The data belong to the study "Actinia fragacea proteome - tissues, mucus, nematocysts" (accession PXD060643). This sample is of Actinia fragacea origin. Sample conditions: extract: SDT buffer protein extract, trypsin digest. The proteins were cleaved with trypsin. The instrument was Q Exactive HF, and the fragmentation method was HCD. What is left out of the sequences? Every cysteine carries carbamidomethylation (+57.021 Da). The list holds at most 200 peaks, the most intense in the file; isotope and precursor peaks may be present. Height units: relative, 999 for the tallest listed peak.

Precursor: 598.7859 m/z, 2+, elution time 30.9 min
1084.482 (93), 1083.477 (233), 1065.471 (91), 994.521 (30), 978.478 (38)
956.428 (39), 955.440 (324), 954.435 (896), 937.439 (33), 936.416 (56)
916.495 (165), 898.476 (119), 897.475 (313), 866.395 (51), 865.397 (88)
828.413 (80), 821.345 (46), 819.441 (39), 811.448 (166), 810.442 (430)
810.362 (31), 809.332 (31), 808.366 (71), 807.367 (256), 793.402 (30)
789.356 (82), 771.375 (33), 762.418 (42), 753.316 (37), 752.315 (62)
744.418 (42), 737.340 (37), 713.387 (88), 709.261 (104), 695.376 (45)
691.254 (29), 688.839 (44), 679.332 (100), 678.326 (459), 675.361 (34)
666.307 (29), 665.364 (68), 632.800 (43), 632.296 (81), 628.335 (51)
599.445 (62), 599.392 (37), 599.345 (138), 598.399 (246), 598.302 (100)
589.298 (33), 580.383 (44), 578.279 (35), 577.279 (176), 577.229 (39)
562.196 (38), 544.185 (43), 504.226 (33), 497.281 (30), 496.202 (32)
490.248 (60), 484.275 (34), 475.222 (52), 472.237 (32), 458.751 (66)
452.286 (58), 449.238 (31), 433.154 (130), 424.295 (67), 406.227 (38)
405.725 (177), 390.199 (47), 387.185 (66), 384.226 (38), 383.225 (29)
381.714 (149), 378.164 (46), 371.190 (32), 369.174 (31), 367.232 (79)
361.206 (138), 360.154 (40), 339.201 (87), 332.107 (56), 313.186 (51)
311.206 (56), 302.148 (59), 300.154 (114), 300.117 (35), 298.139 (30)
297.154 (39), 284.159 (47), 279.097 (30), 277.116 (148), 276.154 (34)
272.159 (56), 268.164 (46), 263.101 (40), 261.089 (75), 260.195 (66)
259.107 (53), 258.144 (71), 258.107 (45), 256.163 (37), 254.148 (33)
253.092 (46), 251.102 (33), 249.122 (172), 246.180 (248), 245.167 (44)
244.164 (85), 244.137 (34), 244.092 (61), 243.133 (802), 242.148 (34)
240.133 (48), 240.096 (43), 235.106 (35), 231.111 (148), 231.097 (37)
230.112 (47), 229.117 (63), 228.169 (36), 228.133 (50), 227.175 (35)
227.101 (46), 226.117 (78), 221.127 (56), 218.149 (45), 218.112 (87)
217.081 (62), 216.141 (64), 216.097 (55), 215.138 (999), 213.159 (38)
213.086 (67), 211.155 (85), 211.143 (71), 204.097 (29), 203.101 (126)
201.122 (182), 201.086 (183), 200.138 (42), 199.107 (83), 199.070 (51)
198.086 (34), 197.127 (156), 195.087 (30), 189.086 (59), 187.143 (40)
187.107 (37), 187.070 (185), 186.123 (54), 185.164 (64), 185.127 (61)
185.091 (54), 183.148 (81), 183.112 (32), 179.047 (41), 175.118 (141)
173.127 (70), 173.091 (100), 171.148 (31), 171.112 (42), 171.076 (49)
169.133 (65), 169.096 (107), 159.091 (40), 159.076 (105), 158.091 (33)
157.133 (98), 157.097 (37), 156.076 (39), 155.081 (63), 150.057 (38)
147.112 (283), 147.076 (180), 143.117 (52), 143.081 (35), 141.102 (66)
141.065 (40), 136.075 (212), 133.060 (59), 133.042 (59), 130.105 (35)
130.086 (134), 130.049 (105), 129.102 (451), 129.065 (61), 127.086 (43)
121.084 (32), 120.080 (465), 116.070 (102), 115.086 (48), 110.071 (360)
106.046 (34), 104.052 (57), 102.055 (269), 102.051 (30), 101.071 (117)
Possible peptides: {"IEFETSEDVK": "secure"}
Modifications: none; Molecular formula: C52H81N11O21; Calculated mass: 1195.5608 Da; Mass error: -3.0 ppm; Protein match: RNA helicase (LOC116302716, A0A6P8IMB1); Location: 23-32; Measured neutral mass: 1195.557 Da; Order not shown by the fragments: none
Fragment matches: Imm-E = 102.06, Imm-F = 120.08, Imm-F isotope = 121.08, y1-H2O = 129.10, y1-NH3 = 130.09, y1-H2O isotope = 130.11, y1 = 147.11, a2 = 215.14, a2 isotope = 216.14, y2-H2O = 228.17, b2 = 243.13, b2 isotope = 244.14, y2 = 246.18, int. SED = 332.11, int. FET-H2O = 360.15, y3 = 361.21, int. FET = 378.16, b3 = 390.20, int. TSED = 433.15, y4-H2O = 472.24, y4 = 490.25, y5 = 577.28, y5 isotope = 578.28, y6 = 678.33, y6 isotope = 679.33, y7-H2O = 789.36, y7 = 807.37, y7 isotope = 808.37, y8 = 954.44, y8 isotope = 955.44, y9-H2O = 1065.47, y9 = 1083.48, y9 isotope = 1084.48